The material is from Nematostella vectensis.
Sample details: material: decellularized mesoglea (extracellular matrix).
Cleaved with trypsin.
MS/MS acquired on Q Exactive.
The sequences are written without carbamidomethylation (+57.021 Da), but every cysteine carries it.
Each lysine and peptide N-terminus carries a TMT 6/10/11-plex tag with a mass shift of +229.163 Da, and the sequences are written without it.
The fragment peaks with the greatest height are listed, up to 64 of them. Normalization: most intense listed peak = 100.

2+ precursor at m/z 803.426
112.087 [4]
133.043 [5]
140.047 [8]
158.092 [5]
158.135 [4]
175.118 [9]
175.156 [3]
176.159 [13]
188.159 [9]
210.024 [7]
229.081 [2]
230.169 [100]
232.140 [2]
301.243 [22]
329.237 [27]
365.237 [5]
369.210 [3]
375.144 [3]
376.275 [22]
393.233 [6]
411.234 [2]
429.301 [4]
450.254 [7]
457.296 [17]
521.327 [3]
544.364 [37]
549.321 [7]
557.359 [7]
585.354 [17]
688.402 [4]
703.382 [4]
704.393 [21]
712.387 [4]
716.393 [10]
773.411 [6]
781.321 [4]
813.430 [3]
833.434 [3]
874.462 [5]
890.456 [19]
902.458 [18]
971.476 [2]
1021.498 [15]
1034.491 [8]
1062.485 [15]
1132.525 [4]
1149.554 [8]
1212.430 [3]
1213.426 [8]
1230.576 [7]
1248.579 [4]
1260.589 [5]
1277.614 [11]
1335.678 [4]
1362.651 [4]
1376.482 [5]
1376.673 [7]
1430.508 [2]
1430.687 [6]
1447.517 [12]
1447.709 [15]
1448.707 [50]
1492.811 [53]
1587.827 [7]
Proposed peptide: VQQMGECPAK - confident
Modified residues: only the fixed ones
Elemental formula: C62[13C]8H118N16[15N]2O20S2
Calculated monoisotopic mass: 1604.8420 Da
Cleavages seen: 8 of 9
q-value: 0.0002
Protein match: Kazal-like domain-containing protein (NEMVEDRAFT_v1g113718, A7SCV7)
Protein positions: 298-307
Organism: Nematostella vectensis
Order not fixed by the main ion series: P8-A9
Fragment assignments:
133.043: imm C(cam)
230.169: whole tag
301.243: a(1)+
329.237: b(1)+
376.275: y(1)+
429.301: a(2)+
457.296: b(2)+
544.364: y(3)+
557.359: a(3)+
585.354: b(3)+
688.402: a(4)+
704.393: y(4)+
716.393: b(4)+
773.411: b(5)+
833.434: y(5)+
874.462: a(6)+
890.456: y(6)+
902.458: b(6)+
1021.498: y(7)+
1034.491: a(7)+
1062.485: b(7)+
1132.525: y(8)-NH3+
1149.554: y(8)+
1230.576: b(9)+
1260.589: y(9)-NH3+
1277.614: y(9)+